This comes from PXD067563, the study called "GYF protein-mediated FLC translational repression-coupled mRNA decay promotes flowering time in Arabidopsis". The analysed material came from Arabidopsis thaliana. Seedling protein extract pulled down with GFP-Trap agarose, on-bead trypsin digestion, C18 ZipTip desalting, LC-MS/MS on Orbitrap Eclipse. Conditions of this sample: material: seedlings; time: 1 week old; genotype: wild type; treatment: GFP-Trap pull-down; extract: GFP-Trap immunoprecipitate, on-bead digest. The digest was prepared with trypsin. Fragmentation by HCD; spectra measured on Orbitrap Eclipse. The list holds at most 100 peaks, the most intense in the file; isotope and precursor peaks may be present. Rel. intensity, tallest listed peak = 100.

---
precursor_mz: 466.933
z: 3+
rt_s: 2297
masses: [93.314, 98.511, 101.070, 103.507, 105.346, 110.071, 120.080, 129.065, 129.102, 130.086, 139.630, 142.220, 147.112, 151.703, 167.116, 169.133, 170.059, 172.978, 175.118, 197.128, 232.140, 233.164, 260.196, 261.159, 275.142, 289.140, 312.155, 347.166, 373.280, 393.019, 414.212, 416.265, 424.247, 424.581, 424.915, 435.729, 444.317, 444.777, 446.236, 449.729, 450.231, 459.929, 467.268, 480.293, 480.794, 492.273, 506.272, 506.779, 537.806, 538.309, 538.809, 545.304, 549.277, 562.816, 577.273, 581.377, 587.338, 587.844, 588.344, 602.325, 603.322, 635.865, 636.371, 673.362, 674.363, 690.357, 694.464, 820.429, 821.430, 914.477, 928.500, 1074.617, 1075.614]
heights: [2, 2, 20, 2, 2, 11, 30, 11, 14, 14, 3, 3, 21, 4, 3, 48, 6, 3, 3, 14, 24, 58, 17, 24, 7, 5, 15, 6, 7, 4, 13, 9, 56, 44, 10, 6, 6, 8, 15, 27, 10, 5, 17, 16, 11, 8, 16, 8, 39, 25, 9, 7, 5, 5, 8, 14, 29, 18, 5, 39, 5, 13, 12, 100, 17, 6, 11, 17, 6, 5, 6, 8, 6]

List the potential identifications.
  GAPVDAGHLHALLK [99%]

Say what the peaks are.
a(2) = 101.07, H immonium = 110.07, b(2) = 129.07, y(1)-H2O = 129.10, y(1)-NH3 = 130.09, y(1) = 147.11, y(2) = 260.20, int. PVD = 312.16, y(3) = 373.28, y(7)²⁺ = 416.27, y(12)³⁺ = 424.25, y(12)³⁺ M+1 = 424.58, y(12)³⁺ M+2 = 424.92, y(4) = 444.32, y(8)²⁺ = 444.78, y(9)²⁺ = 480.29, y(9)²⁺ M+1 = 480.79, y(10)²⁺ = 537.81, y(10)²⁺ M+1 = 538.31, y(10)²⁺ M+2 = 538.81, int. PVDAGH = 577.27, y(5) = 581.38, y(11)²⁺ = 587.34, y(11)²⁺ M+1 = 587.84, y(11)²⁺ M+2 = 588.34, y(12)²⁺ = 635.87, y(12)²⁺ M+1 = 636.37, y(6) = 694.46, y(10) = 1074.62, y(10) M+1 = 1075.61